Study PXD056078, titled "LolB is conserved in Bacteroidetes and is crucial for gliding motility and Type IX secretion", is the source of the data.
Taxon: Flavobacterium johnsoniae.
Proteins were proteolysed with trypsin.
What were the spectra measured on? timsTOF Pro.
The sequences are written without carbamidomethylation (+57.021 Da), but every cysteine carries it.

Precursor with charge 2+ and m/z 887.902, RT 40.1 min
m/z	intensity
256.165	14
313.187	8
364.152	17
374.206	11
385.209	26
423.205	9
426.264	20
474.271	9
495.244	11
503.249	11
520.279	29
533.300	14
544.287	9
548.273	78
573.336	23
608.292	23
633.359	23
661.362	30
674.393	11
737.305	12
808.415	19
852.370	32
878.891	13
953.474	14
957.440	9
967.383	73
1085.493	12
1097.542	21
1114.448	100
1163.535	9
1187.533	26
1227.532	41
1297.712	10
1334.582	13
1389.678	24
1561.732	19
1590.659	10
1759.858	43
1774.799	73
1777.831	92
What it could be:
#1 ALAEYLFDDENAM[+15.9949]TR - 0.99
Modified residues: oxidation on M13
Molecular formula: C76H115N19O28S
Cleavages seen: 9 of 14
Protein: Chaperone protein ClpB (clpB, A0A1J7CHJ3)
Protein's organism: Flavobacterium johnsoniae
Precursor neutral mass: 1773.789 Da
Order taken from the database: D8-E10, N11-A12, M13-R15
Fragment annotation: 256.165 = b3 | 364.152 = internal-AEY | 385.209 = b4 | 423.205 = y3 | 520.279 = a5 | 544.287 = y5-CH4SO | 548.273 = b5 | 608.292 = y5 | 633.359 = a6 | 661.362 = b6 | 808.415 = b7 | 852.370 = y14(2+) | 878.891 = prec-H2O(2+) | 967.383 = y8 | 1114.448 = y9 | 1163.535 = y10-CH4SO | 1227.532 = y10 | 1334.582 = b12-H2O | 1590.659 = y13 | 1774.799 = prec